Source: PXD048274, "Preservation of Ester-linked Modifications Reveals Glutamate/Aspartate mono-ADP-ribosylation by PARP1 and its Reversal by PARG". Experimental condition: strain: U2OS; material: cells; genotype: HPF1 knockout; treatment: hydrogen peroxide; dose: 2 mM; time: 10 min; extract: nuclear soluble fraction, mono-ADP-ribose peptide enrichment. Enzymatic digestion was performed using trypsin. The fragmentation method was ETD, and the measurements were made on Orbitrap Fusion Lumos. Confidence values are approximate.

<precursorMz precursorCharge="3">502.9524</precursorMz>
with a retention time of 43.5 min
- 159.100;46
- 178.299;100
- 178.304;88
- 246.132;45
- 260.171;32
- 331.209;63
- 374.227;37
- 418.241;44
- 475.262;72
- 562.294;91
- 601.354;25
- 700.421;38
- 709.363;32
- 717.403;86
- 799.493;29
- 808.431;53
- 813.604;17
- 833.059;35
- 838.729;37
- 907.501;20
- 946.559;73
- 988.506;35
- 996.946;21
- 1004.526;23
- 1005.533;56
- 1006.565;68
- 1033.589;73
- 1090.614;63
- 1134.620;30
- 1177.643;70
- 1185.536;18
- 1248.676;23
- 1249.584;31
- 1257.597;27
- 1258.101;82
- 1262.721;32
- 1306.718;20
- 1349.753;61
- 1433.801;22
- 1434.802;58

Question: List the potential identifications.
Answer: GKGASGSFVVVQKSR - 99%

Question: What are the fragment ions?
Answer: c7 (562.294), z14²⁺ (717.403), z8 (946.559), z9 (1033.589), c6 (475.262), z11 (1177.643), c11 (1006.565), z10 (1090.614), c4 (331.209), c14 (1349.753), z14+H (1434.802), c9 (808.431), z1 (159.100), z2 (246.132), c5 (418.241), z6 (700.421), z3 (374.227), c3 (260.171), c8 (709.363), c13 (1262.721), c12 (1134.620), z7 (799.493), z5 (601.354), z12 (1248.676), z14 (1433.801), c10 (907.501), z13+H (1306.718)

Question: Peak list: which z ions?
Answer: z1, z2, z3, z5, z6, z7, z8, z9, z10, z11, z12 and z14.

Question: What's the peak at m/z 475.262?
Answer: Peak at m/z 475.262, assigned c6: the first 6 residues (GKGASG), charge 1+.

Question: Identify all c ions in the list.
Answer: c3, c4, c5, c6, c7, c8, c9, c10, c11, c12, c13 and c14.